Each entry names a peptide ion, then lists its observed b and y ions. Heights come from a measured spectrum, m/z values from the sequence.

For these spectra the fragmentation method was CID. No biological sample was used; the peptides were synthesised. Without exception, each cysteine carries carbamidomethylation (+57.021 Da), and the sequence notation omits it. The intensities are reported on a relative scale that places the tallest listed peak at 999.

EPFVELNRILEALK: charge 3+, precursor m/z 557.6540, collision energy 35
260.197 20 y2+
331.234 10 y3+
374.171 10 b3+
421.777 80 y7++
460.277 70 y4+
473.239 20 b4+
478.798 310 y8++
493.259 40 b8++
535.340 929 y9++
549.801 20 b9++
573.361 190 y5+
599.861 999 y10++
602.282 20 b5+
649.396 320 y11++
670.864 10 b11++
686.445 120 y6+
706.383 70 b12++
715.366 30 b6+
722.930 589 y12++
762.925 60 b13++
771.456 40 y13++

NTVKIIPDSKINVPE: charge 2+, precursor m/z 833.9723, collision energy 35
245.113 99 y2+
315.166 62 b3+
344.182 25 y3+
383.745 25 b7++
443.261 49 b4+
556.345 271 b5+
571.309 12 y5+
605.364 37 b11++
662.385 49 b12++
669.429 999 b6+
676.893 74 y12++
699.404 25 y6+
711.919 666 b13++
726.427 62 y13++
760.446 99 b14++
766.482 37 b7+
776.951 37 y14++
786.436 123 y7+
881.509 148 b8+
968.541 62 b9+
998.515 579 y9+
1096.636 49 b10+
1111.599 197 y10+
1209.720 74 b11+
1224.683 111 y11+
1323.763 49 b12+
1352.778 37 y12+
1422.832 518 b13+

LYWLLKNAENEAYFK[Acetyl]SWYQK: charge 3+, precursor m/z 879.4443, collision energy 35
275.171 60 y2+
356.177 10 y5++
438.235 360 y3+
441.229 20 y6++
463.234 70 b3+
466.274 10 b7++
514.764 110 y7++
566.313 20 b9++
576.318 70 b4+
596.295 120 y8++
623.335 40 b10++
624.314 480 y4+
631.814 50 y9++
687.856 310 b11++
689.402 120 b5+
696.335 20 y10++
711.346 999 y5+
723.375 450 b12++
753.357 30 y11++
804.906 350 b13++
817.497 60 b6+
853.396 20 y13++
910.418 20 y14++
931.540 30 b7+
963.493 919 b15++
974.465 40 y15++
1002.577 70 b8+
1007.009 509 b16++
1028.520 440 y7+
1031.007 40 y16++
1087.549 30 y17++
1100.049 330 b17++
1131.620 110 b9+
1180.589 70 y18++
1181.581 579 b18++
1191.583 310 y8+
1245.663 959 b10+
1262.620 70 y9+
1374.705 60 b11+
1445.742 160 b12+
1608.806 110 b13+
1755.874 40 b14+
1925.980 10 b15+

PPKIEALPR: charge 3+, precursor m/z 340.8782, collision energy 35
175.119 30 y1+
195.113 10 b2+
228.650 40 y4++
272.172 410 y2+
283.171 20 b5++
318.689 50 b6++
323.208 100 b3+
375.231 80 b7++
385.256 80 y3+
413.761 50 y7++
436.292 10 b4+
456.293 180 y4+
462.287 999 y8++
565.334 30 b5+
585.336 50 y5+
636.372 20 b6+
698.420 80 y6+

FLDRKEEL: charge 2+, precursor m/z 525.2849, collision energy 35
261.160 200 b2+
330.695 10 b5++
337.695 100 y5++
376.187 210 b3+
390.187 20 y3+
395.216 290 b6++
451.751 250 y7++
459.738 999 b7++
518.282 50 y4+
532.288 50 b4+
660.383 260 b5+
674.383 340 y5+
789.410 739 y6+
902.494 40 y7+
918.468 40 b7+

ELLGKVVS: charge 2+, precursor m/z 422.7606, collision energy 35
205.118 166 y2+
243.134 100 b2+
301.697 566 y6++
304.187 133 y3+
356.218 33 b3+
413.239 999 b4+
432.282 100 y4+
489.303 566 y5+
602.387 233 y6+

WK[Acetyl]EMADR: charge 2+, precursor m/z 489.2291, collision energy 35
175.119 90 y1+
290.146 40 y2+
357.192 549 b2+
361.183 80 y3+
396.189 50 y6++
486.235 10 b3+
617.275 30 b4+
621.266 999 y5+
688.312 20 b5+
791.372 130 y6+
803.339 70 b6+

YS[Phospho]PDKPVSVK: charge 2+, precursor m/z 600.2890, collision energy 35
246.181 10 y2+
331.069 140 b2+
333.213 50 y3+
428.122 20 b3+
432.282 20 y4+
435.258 290 y8++
518.757 100 y9++
529.334 270 y5+
543.149 999 b4+
657.429 200 y6+
671.244 60 b5+
772.456 20 y7+
867.365 30 b7+
869.509 270 y8+
1053.465 60 b9+

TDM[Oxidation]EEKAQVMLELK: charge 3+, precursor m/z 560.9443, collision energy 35
217.082 102 b2+
260.197 163 y2+
317.186 41 y5++
364.117 41 b3+
366.720 51 y6++
375.652 41 b6++
389.239 51 y3+
411.171 51 b7++
430.749 41 y7++
466.268 112 y8++
475.200 204 b8++
493.160 82 b4+
502.324 143 y4+
524.734 163 b9++
530.315 133 y9++
590.255 61 b10++
594.836 133 y10++
622.202 71 b5+
633.364 296 y5+
646.797 71 b11++
659.358 245 y11++
711.318 122 b12++
732.432 999 y6+
750.297 51 b6+
767.860 41 b13++
790.389 173 y13++
821.335 51 b7+
860.491 51 y7+
931.528 31 y8+
949.393 51 b8+
1048.462 31 b9+

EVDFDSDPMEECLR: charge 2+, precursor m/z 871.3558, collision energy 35
288.203 10 y2+
344.145 20 b3+
448.234 100 y3+
491.214 20 b4+
577.276 210 y4+
606.241 70 b5+
626.253 20 y10++
693.273 50 b6+
699.787 40 y11++
706.319 130 y5+
757.300 130 y12++
806.835 10 y13++
808.300 310 b7+
837.359 30 y6+
934.412 999 y7+
1036.393 40 b9+
1049.439 230 y8+
1136.471 300 y9+
1165.435 80 b10+
1251.498 230 y10+
1294.478 50 b11+
1398.566 70 y11+
1454.509 20 b12+
1513.593 50 y12+
1567.593 40 b13+

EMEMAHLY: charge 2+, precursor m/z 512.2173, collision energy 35
182.081 100 y1+
261.090 60 b2+
295.165 60 y2+
382.176 100 y6++
390.133 20 b3+
421.680 50 b7++
432.224 320 y3+
503.261 999 y4+
634.302 440 y5+
729.269 20 b6+
763.344 120 y6+
842.354 50 b7+

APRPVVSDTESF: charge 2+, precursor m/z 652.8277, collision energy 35
253.118 210 y2+
325.198 60 b3+
382.161 20 y3+
411.727 20 b8++
462.251 90 b9++
483.209 40 y4+
521.319 120 b5+
526.772 310 b10++
570.288 999 b11++
598.235 20 y5+
617.309 20 y11++
620.388 360 b6+
685.268 90 y6+
707.420 90 b7+
784.336 40 y7+
822.447 190 b8+
923.495 150 b9+
980.457 60 y9+
1052.537 529 b10+
1139.569 70 b11+

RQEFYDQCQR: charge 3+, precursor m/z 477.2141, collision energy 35
175.119 120 y1+
232.108 70 y3++
281.143 90 b4++
285.167 70 b2+
296.137 160 y4++
303.178 300 y2+
353.650 519 y5++
362.674 360 b5++
414.210 250 b3+
420.188 400 b6++
435.182 280 y6++
463.208 639 y3+
484.217 90 b7++
508.716 50 y7++
561.278 999 b4+
564.232 310 b8++
573.238 60 y8++
591.267 350 y4+
628.262 270 b9++
637.267 10 y9++
706.294 529 y5+
724.341 460 b5+
839.368 120 b6+
869.357 60 y6+
967.427 30 b7+